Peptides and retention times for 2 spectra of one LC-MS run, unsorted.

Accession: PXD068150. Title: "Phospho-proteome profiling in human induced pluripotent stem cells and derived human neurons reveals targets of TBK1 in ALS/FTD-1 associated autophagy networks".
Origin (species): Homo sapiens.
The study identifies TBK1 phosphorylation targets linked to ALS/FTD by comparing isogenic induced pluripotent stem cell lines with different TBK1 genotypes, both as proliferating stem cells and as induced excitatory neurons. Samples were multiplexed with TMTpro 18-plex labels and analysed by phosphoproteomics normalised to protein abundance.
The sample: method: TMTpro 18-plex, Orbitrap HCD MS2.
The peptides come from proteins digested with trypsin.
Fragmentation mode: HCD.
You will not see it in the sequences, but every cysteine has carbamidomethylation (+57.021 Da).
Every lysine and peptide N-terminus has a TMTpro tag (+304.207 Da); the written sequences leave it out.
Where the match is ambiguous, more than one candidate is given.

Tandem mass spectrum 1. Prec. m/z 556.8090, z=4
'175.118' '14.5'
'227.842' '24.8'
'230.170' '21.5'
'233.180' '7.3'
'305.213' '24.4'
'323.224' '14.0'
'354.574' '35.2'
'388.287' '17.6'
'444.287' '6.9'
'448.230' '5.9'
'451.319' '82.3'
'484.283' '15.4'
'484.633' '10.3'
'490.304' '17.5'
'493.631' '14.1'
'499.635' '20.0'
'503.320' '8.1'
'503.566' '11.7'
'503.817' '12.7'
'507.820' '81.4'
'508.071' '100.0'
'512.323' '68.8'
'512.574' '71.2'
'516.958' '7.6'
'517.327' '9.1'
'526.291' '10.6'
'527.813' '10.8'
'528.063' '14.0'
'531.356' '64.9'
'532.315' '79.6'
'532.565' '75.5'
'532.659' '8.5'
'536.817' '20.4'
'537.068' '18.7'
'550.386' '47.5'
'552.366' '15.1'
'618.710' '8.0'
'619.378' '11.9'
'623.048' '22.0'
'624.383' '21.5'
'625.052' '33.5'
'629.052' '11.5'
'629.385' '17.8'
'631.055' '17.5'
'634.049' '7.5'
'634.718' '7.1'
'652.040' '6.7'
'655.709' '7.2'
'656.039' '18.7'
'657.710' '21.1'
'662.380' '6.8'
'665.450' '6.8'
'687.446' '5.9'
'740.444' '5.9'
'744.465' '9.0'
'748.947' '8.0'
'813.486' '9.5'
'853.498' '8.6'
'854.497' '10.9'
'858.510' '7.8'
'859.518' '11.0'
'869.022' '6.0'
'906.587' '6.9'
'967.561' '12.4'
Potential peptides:
1. RVKS(ph)PGS(ph)GHVK (confident, 99%)
Peak labels:
'175.118' '14.5' = unassigned
'227.842' '24.8' = unassigned
'230.170' '21.5' = unassigned
'233.180' '7.3' = unassigned
'305.213' '24.4' = tag ion
'323.224' '14.0' = unassigned
'354.574' '35.2' = unassigned
'388.287' '17.6' = unassigned
'444.287' '6.9' = unassigned
'448.230' '5.9' = unassigned
'451.319' '82.3' = y1
'484.283' '15.4' = y7-H3PO4++
'484.633' '10.3' = unassigned
'490.304' '17.5' = unassigned
'493.631' '14.1' = unassigned
'499.635' '20.0' = unassigned
'503.320' '8.1' = unassigned
'503.566' '11.7' = unassigned
'503.817' '12.7' = unassigned
'507.820' '81.4' = unassigned
'508.071' '100.0' = unassigned
'512.323' '68.8' = unassigned
'512.574' '71.2' = unassigned
'516.958' '7.6' = unassigned
'517.327' '9.1' = unassigned
'526.291' '10.6' = unassigned
'527.813' '10.8' = unassigned
'528.063' '14.0' = unassigned
'531.356' '64.9' = b4-H3PO4++
'532.315' '79.6' = parent-H3PO4++++
'532.565' '75.5' = parent-H3PO4++++ iso1
'532.659' '8.5' = unassigned
'536.817' '20.4' = unassigned
'537.068' '18.7' = unassigned
'550.386' '47.5' = y2
'552.366' '15.1' = unassigned
'618.710' '8.0' = unassigned
'619.378' '11.9' = unassigned
'623.048' '22.0' = unassigned
'624.383' '21.5' = unassigned
'625.052' '33.5' = unassigned
'629.052' '11.5' = unassigned
'629.385' '17.8' = unassigned
'631.055' '17.5' = unassigned
'634.049' '7.5' = unassigned
'634.718' '7.1' = unassigned
'652.040' '6.7' = unassigned
'655.709' '7.2' = unassigned
'656.039' '18.7' = unassigned
'657.710' '21.1' = unassigned
'662.380' '6.8' = unassigned
'665.450' '6.8' = unassigned
'687.446' '5.9' = y3
'740.444' '5.9' = unassigned
'744.465' '9.0' = y4
'748.947' '8.0' = unassigned
'813.486' '9.5' = y5-H3PO4
'853.498' '8.6' = unassigned
'854.497' '10.9' = unassigned
'858.510' '7.8' = unassigned
'859.518' '11.0' = unassigned
'869.022' '6.0' = unassigned
'906.587' '6.9' = unassigned
'967.561' '12.4' = y7-H3PO4
Retention time: 91.7 min

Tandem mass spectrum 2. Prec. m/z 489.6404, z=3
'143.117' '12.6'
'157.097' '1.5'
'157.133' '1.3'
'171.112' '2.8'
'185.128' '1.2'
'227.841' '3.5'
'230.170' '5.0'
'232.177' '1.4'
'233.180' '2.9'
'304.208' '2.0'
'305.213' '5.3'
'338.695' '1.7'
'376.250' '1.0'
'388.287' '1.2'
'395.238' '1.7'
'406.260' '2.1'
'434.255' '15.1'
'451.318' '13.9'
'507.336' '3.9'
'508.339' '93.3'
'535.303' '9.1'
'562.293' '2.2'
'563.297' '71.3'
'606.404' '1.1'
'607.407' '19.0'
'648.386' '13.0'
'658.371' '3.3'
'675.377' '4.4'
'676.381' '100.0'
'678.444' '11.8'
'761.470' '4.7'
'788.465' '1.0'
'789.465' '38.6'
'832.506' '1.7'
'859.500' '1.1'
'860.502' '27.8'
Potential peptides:
1. EELLAVGK (confident, 99%)
Peak labels:
'143.117' '12.6' = internal AV-CO
'157.097' '1.5' = internal VG
'157.133' '1.3' = internal LA-CO
'171.112' '2.8' = internal AV
'185.128' '1.2' = internal LA
'227.841' '3.5' = unassigned
'230.170' '5.0' = unassigned
'232.177' '1.4' = unassigned
'233.180' '2.9' = unassigned
'304.208' '2.0' = y3++
'305.213' '5.3' = tag ion
'338.695' '1.7' = unassigned
'376.250' '1.0' = unassigned
'388.287' '1.2' = unassigned
'395.238' '1.7' = unassigned
'406.260' '2.1' = a1
'434.255' '15.1' = b1
'451.318' '13.9' = y1
'507.336' '3.9' = unassigned
'508.339' '93.3' = y2
'535.303' '9.1' = a2
'562.293' '2.2' = unassigned
'563.297' '71.3' = b2
'606.404' '1.1' = unassigned
'607.407' '19.0' = y3
'648.386' '13.0' = a3
'658.371' '3.3' = b3-H2O
'675.377' '4.4' = unassigned
'676.381' '100.0' = b3
'678.444' '11.8' = y4
'761.470' '4.7' = a4
'788.465' '1.0' = unassigned
'789.465' '38.6' = b4
'832.506' '1.7' = a5
'859.500' '1.1' = unassigned
'860.502' '27.8' = b5
Retention time: 147.0 min